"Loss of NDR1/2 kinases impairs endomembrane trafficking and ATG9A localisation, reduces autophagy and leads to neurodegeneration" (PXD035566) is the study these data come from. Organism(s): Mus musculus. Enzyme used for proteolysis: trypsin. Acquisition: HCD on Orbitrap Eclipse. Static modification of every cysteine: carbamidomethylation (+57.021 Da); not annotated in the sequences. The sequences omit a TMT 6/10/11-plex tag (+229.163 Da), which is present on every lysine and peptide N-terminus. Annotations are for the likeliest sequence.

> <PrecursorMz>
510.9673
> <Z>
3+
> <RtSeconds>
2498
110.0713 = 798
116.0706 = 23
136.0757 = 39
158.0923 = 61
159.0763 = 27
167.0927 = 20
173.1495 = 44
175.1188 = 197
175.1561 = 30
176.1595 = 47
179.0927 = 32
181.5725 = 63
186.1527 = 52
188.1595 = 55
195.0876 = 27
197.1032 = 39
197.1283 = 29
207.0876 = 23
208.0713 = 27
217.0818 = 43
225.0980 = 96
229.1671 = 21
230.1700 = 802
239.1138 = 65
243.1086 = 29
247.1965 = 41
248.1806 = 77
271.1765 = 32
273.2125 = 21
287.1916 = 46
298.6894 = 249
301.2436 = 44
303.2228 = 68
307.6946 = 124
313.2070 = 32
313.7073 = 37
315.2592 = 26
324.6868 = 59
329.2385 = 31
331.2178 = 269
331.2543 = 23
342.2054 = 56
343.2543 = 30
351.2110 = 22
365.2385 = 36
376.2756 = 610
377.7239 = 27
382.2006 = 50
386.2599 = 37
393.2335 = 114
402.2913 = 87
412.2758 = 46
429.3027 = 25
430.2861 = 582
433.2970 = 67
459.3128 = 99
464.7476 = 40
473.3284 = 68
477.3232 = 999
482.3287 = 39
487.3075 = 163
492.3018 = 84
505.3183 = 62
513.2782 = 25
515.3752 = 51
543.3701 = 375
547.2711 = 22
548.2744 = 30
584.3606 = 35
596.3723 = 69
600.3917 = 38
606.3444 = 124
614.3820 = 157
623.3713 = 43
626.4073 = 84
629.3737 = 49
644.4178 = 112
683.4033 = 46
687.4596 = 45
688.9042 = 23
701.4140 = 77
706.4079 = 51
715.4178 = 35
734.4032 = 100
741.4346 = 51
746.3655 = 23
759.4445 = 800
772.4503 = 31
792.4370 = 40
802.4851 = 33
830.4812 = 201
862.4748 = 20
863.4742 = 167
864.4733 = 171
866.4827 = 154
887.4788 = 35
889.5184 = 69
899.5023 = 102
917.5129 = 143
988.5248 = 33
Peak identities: y1 +K at 376.2756 | y2 +T at 477.3232 | y3 +H at 614.3820 | y3++ at 307.6946 | y4 +S at 701.4140 | y4++ at 351.2110 | y5 +A at 772.4503 | y6 +D at 887.4788 | y7 +T at 988.5248 | b1 +T at 331.2178 | b2 +V at 430.2861 | b3 +L at 543.3701 | b4 +T at 644.4178 | b5 +D at 759.4445 | b6 +A at 830.4812 | b7 +S at 917.5129 | y2-H2O at 459.3128 | y3-H2O at 596.3723 | y3-H2O++ at 298.6894 | y4-H2O at 683.4033 | y4-H2O++ at 342.2054 | y5-H2O++ at 377.7239 | b2-H2O at 412.2758 | b4-H2O at 626.4073 | b5-H2O at 741.4346 | b7-H2O at 899.5023 | a1 at 303.2228 | a2 at 402.2913 | a3 at 515.3752 | a6 at 802.4851 | a7 at 889.5184 | AS internal at 159.0763 | SH-CO internal at 197.1032 | SH-H2O internal at 207.0876 | TD internal at 217.0818 | SH internal at 225.0980 | HT internal at 239.1138 | imm. H at 110.0713 | intact tag at 230.1700
Best hit: TVLTDASHTK, almost certain
Precursor mass error: -1.2 ppm
Share of listed intensity explained: 70%
Protein: Adhesion G protein-coupled receptor B3 (Adgrb3, Q80ZF8)
Residues whose order the peaks leave open: none